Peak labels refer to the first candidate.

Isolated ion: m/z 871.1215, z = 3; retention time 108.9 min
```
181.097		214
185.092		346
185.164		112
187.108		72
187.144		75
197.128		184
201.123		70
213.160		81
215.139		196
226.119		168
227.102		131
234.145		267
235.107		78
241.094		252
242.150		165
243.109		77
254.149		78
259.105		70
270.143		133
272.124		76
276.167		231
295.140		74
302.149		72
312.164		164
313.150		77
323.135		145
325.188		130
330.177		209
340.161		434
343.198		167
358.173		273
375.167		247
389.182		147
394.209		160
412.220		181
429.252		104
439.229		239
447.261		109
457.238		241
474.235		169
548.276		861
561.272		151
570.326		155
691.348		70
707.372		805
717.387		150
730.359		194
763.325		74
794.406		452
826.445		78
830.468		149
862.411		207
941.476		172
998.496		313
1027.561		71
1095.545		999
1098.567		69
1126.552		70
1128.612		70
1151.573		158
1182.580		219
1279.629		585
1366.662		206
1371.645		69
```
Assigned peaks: 234.145 = y2; 447.261 = y4; 707.372 = y6; 794.406 = y7; 941.476 = y8; 998.496 = y9; 1095.545 = y10; 548.276 = y10++; 1182.580 = y11; 1279.629 = y12; 1366.662 = y13; 259.105 = b4; 358.173 = b5; 457.238 = b6; 570.326 = b7; 429.252 = y4-H2O; 241.094 = b4-H2O; 340.161 = b5-H2O; 439.229 = b6-H2O; 330.177 = a5; 185.092 = int(SP); 185.164 = int(VI-CO); 187.108 = int(SV); 201.123 = int(SI); 213.160 = int(VI); 235.107 = int(FS); 272.124 = int(SPS); 302.149 = int(PGF); 343.198 = int(GSVV); 375.167 = int(PYN); 389.182 = int(SPGF); 474.235 = int(PYNV)
Candidates: {"GGGSVVIVSSIAAFSPSPGFSPYNVSK": "99%"}
Chemical formula: C119H183N29O37 | Monoisotopic mass: 2610.3330 Da | Error: +3.7 ppm | Share of listed intensity explained: 67% | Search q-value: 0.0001 | Stretches of unproven order: G1-S4, V8-F14, P22-Y23, N24-V25, S26-K27

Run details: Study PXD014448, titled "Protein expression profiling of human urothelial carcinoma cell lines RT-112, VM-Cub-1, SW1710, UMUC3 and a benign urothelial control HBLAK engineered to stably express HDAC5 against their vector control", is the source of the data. This sample is of Homo sapiens origin. Sample details: strain: VM-CUB-1; material: cultured cells; genotype: empty vector control; health: urothelial carcinoma; medium: DMEM GlutaMAX with 10% fetal calf serum. Proteins were digested with trypsin. Fragment spectra were generated by HCD and measured on Q Exactive.